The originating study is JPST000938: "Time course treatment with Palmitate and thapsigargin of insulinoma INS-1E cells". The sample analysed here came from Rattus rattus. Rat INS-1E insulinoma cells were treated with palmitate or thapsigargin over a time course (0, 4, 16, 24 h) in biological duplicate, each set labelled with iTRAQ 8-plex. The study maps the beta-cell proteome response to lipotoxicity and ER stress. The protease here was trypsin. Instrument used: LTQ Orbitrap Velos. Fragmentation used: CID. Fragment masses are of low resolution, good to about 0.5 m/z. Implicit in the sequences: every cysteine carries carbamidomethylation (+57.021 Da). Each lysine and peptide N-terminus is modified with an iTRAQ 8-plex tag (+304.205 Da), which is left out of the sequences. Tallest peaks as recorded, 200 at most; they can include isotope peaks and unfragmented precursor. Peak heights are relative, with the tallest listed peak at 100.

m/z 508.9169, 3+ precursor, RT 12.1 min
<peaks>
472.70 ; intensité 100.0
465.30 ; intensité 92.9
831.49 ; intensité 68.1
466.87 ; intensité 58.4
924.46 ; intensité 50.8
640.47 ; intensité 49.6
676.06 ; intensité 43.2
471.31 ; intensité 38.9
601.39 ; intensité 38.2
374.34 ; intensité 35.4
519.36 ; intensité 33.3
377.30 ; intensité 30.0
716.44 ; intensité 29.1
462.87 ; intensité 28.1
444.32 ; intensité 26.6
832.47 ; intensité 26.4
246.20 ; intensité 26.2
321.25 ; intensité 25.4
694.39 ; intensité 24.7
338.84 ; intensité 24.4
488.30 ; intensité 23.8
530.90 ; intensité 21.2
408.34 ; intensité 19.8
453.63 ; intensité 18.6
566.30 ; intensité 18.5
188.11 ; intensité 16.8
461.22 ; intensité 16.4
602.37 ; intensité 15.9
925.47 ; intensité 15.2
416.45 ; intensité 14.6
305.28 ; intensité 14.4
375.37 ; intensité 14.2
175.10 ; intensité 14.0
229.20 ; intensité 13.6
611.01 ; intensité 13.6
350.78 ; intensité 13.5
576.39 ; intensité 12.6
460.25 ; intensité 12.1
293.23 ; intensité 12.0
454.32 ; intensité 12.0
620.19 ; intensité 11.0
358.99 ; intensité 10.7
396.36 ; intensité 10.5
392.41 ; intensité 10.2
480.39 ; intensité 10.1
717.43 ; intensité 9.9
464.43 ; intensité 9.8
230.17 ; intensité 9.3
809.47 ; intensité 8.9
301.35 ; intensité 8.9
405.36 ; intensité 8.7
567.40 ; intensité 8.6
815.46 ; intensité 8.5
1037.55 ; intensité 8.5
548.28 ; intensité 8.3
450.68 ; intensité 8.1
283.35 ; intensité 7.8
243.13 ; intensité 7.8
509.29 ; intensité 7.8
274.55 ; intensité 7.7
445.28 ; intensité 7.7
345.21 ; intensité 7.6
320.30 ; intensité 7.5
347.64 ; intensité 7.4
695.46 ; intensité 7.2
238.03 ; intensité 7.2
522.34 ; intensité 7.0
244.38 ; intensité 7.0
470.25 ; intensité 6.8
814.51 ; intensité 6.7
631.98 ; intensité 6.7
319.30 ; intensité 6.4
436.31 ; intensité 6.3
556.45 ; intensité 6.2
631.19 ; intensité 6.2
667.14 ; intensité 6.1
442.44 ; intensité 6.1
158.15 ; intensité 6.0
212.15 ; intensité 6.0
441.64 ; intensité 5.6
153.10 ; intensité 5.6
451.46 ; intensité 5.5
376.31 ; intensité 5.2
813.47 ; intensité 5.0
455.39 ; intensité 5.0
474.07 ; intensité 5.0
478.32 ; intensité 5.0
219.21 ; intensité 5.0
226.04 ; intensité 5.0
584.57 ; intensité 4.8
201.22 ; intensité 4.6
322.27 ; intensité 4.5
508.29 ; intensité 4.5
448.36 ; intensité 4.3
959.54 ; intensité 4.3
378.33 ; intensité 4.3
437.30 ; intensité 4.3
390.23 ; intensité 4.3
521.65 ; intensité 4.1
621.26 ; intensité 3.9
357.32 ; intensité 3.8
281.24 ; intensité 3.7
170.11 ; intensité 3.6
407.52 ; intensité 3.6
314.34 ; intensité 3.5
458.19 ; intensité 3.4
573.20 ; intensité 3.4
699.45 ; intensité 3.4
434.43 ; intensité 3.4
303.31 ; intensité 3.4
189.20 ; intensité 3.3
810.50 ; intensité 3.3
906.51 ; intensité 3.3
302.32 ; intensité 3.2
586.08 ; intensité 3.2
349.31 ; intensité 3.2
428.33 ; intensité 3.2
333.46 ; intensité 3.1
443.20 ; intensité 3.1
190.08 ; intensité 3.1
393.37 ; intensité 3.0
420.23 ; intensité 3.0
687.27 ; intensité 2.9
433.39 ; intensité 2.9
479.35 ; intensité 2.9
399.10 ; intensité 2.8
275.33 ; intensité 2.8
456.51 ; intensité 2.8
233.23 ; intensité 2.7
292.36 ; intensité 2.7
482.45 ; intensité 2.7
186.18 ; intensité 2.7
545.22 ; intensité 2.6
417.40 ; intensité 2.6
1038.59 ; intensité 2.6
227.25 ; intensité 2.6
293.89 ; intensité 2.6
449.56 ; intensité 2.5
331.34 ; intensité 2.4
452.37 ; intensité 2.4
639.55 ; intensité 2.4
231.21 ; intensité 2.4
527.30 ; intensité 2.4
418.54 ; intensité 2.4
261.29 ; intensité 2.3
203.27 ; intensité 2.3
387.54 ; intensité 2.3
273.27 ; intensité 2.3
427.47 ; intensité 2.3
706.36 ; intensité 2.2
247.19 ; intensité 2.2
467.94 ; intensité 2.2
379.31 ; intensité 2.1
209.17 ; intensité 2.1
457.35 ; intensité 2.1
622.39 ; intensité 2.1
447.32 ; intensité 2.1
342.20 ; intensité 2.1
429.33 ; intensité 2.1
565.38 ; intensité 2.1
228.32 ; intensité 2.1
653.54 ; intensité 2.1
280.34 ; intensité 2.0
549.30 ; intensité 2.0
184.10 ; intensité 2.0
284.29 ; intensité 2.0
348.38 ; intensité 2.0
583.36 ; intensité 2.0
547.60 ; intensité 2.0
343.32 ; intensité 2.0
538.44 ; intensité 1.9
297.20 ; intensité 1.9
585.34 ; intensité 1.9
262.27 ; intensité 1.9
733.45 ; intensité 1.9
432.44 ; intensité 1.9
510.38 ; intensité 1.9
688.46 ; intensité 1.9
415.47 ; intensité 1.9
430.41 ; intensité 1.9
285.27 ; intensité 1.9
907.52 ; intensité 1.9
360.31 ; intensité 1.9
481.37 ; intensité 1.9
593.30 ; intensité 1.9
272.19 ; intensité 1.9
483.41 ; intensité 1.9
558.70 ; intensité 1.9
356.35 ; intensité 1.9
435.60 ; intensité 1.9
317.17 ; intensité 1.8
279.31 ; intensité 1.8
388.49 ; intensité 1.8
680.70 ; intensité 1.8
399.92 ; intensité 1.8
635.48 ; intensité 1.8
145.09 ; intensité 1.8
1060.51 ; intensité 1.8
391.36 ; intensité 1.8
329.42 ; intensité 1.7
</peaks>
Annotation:
b1	465.30
y7	831.49
b5	924.46
b8++	640.47
b9++	676.06
y4-NH3 or y8-H2O++	471.31
y5	601.39
y3	374.34
b6++	519.36
y6	716.44
b5++	462.87
y7 M+1	832.47
y2	246.20
b3	694.39
y4	488.30
y9++	530.90
b2	566.30
y5 M+1	602.37
b5 M+1	925.47
y7++	416.45
y1	175.10
y2-NH3	229.20
b7++	576.39
y6++	358.99
y8++	480.39
y6 M+1	717.43
b4	809.47
y5++	301.35
b2 M+1	567.40
b6	1037.55
b2-H2O	548.28
b3 M+1	695.46
y8	959.54
b4 M+1	810.50
b6 M+1	1038.59
b2-H2O M+1	549.30
Sequence: CTQDDINQAR
Match probability: 0.99
PTMs: only the fixed ones
Elemental formula: C53[13C]7H101N20[15N]O23S
Share of listed intensity explained: 46%
Cleavages seen: 9 of 9
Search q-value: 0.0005
Protein: Epidermal growth factor receptor substrate 15-like 1 (Eps15l1, A0A8I6A726)
Location: 535-544
Precursor neutral mass: 1523.729 Da